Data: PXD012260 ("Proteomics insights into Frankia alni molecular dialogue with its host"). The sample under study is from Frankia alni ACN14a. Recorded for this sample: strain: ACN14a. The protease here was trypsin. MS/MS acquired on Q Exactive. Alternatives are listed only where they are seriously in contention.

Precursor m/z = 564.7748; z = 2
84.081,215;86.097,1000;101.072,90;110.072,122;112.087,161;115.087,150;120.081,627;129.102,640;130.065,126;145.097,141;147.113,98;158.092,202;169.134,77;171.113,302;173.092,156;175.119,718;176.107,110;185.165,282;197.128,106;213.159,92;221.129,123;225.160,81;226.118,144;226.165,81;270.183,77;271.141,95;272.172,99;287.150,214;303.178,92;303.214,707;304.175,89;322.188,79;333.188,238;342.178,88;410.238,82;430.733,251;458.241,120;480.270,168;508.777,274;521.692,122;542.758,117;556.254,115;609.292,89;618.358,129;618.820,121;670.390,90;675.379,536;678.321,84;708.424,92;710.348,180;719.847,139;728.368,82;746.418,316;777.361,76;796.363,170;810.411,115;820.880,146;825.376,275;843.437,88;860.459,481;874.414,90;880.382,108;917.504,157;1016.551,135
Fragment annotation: imm(R-NH3) = 112.087 | imm(F) = 120.081 | y(1)-NH3 = 158.092 | y(1) = 175.119 | b(2)-NH3 = 287.150 | b(2) = 304.175 | y(3) = 333.188 | y(6) = 710.348 | b(6) = 796.363 | y(7) = 825.376 | b(7)-NH3 = 880.382
Possible sequences:
1. FRDTFETGR | firm
PTMs: none | Theoretical neutral mass: 1127.5360 Da | Measured neutral mass: 1127.535 Da | Order taken from the database: F1-R2, T4-E6, T7-G8
Probably mixed in: IGVNAGSLDKR [z=2] - b(2) = 171.113 | b(3) = 270.183 | y(2) = 303.214 | y(5) = 618.358 | y(6) = 675.379 | y(7) = 746.418 | y(8) = 860.459 | y(10) = 1016.551